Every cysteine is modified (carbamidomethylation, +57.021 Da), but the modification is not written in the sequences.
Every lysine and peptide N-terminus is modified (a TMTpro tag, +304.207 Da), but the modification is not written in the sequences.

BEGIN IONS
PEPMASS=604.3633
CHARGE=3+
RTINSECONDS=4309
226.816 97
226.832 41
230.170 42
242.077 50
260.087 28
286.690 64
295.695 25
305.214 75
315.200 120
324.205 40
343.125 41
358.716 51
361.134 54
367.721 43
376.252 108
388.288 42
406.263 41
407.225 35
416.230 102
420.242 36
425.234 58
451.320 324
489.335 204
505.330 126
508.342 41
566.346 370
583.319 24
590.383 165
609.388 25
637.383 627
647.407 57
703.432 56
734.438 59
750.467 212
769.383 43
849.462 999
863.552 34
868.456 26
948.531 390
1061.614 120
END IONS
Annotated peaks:
y1 +K: 451.320
y2 +D: 566.346
y3 +A: 637.383
y4 +I: 750.467
y5 +L: 863.552
b1 +A: 376.252
b2 +L: 489.335
b3 +T: 590.383
b4 +G: 647.407
b5 +S: 734.438
b6 +D: 849.462
b7 +V: 948.531
b8 +L: 1061.614
GSD-H2O internal: 242.077
GSD internal: 260.087
TGSD internal: 361.134
whole tag: 305.214
Peptide: ALTGSDVLIADK
Confidence in the match: very strong, 99%
Modified residues: only the fixed ones | Precursor error: -0.9 ppm | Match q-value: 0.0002 | Protein's organism: Bdellovibrio bacteriovorus

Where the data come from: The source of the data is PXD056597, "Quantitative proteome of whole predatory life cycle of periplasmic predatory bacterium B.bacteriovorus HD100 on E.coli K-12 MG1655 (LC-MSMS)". Sample organism: Bdellovibrio bacteriovorus HD100. Recorded for this sample: strain: HD100 and K-12 MG1655; material: cell pellet; genotype: wild type; medium: Ca/HEPES buffer. Proteolysis was carried out with trypsin. Instrument of acquisition: Orbitrap Fusion Lumos.